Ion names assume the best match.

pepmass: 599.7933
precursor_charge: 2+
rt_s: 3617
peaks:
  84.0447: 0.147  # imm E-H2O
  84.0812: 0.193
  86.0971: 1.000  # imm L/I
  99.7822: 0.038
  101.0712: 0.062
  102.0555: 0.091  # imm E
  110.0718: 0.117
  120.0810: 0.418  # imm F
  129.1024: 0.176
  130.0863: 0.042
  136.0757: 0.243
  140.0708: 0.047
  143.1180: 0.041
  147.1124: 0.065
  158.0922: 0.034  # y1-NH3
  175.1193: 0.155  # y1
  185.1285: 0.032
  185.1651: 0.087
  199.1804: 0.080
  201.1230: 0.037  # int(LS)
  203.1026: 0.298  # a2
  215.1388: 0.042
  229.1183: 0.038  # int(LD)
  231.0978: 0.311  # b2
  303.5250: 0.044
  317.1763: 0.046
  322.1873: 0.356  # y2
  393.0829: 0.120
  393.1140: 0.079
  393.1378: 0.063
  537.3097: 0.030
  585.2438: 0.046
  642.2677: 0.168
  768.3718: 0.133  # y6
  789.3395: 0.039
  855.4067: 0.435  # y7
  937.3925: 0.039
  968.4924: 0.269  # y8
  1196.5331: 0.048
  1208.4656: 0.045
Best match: TELSSMLDFR (99%)
Mods: none
Molecular formula: C51H83N13O18S
Calculated mass: 1197.5700 Da
Intensity explained: 65%
Bond coverage: 5 of 9
From protein: Myb domain-containing protein (A0A5K4F4A9)
Organism: Schistosoma mansoni
Neutral mass: 1197.572 Da
Order not fixed by the main ion series: T1-E2, S5-D8

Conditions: The sample was prepared from Schistosoma mansoni. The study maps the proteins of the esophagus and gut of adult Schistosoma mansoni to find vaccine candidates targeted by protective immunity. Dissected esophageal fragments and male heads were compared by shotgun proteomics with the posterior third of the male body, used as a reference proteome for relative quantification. Sample conditions: material: esophageal fragment; time: adult, 45 days after mouse infection. Proteins were digested with trypsin.